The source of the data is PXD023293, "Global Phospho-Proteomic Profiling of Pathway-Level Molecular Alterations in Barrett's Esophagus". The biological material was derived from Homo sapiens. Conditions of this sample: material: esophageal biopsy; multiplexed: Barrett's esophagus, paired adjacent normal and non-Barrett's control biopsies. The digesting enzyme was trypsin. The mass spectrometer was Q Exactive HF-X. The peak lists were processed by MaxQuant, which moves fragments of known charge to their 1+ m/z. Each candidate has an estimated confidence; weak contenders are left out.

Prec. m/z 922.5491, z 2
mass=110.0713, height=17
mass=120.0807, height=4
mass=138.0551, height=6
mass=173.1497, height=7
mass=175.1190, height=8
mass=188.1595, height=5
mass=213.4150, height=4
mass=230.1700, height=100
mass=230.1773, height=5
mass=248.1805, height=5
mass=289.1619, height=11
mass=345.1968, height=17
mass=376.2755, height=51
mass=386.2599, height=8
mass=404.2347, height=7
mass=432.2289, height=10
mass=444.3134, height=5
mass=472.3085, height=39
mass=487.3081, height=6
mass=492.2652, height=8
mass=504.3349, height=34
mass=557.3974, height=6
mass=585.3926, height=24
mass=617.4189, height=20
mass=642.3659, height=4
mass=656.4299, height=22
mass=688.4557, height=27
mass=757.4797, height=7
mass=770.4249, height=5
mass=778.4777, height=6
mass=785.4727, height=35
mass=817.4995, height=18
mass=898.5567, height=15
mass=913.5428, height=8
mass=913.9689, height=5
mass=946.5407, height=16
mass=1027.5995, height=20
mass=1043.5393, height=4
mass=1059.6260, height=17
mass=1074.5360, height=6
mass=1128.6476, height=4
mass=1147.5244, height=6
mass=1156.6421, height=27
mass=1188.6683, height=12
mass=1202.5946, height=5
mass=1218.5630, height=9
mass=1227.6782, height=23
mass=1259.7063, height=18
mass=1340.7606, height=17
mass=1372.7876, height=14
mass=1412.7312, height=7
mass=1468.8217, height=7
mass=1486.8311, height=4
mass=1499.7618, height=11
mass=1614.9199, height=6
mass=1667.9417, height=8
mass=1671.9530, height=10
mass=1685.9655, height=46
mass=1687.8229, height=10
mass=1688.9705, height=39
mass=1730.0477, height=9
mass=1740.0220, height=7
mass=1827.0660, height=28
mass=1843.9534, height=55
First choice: NK(tmt)LAELEEALQK(tmt) 99%
Mods: a TMT 6/10/11-plex tag on K2 and a TMT 6/10/11-plex tag on K12
Elemental formula: C76[13C]8H144N18[15N]2O25
Precursor error: +0.9 ppm
Share of listed intensity explained: 60%
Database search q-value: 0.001
Protein match: Keratin, type II cytoskeletal 5 (KRT5, P13647)
Protein positions: 430-441
Protein's organism: Homo sapiens
Observed mass: 1843.084 Da
Peak labels: 376.28 [y1], 504.33 [y2], 617.42 [y3], 688.46 [y4], 817.50 [y5], 946.54 [y6], 1059.63 [y7], 1188.67 [y8], 1259.71 [y9], 1372.79 [y10], 1730.05 [y11], 472.31 [b2], 585.39 [b3], 656.43 [b4], 785.47 [b5], 898.56 [b6], 1027.60 [b7], 1156.64 [b8], 1227.68 [b9], 1340.76 [b10], 1468.82 [b11], 487.31 [y2-NH3], 444.31 [a2], 557.40 [a3], 757.48 [a5], 1128.65 [a8], 913.54 [prec-H2O^2], 230.17 [cleaved tag]